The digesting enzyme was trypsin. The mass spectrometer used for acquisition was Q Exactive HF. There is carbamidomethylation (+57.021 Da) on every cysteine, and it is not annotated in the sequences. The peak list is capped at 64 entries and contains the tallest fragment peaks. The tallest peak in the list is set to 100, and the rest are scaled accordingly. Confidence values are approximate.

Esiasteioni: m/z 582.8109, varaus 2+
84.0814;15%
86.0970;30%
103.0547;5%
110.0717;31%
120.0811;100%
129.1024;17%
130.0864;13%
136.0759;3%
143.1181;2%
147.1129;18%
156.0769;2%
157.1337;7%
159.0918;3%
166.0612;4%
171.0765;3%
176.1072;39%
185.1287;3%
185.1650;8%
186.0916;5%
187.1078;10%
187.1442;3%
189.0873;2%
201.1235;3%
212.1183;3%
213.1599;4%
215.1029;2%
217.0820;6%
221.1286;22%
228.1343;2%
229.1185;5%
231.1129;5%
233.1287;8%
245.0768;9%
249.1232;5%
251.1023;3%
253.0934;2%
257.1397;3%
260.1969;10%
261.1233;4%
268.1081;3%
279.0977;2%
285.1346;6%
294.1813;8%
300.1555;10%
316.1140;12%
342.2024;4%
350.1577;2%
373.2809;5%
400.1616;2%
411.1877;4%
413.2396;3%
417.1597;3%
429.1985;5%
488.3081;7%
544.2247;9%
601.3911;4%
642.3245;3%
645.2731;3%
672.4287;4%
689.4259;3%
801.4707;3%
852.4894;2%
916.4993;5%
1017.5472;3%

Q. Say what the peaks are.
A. immonium F = 120.0811, immonium L/I = 86.0970, a2 = 221.1286, y1 = 147.1129, y1-H2O = 129.1024, immonium K-NH3 = 84.0814, y1-NH3 = 130.0864, DEA internal = 316.1140, ALD internal = 300.1555, y2 = 260.1969, DE internal = 245.0768, y4 = 488.3081, AL-CO internal = 157.1337, TD internal = 217.0820, DEAL internal = 429.1985, y8 = 916.4993, y3 = 373.2809, b2 = 249.1232, LD internal = 229.1185, b2-H2O = 231.1129, y6 = 672.4287, LDI internal = 342.2024, y5 = 601.3911, LD-CO internal = 201.1235, AL internal = 185.1287, y7 = 801.4707, y9 = 1017.5472, ALDI internal = 413.2396, TDEA internal = 417.1597, TD-CO internal = 189.0873

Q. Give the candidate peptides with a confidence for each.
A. FTDEALDILK (confidence 0.99)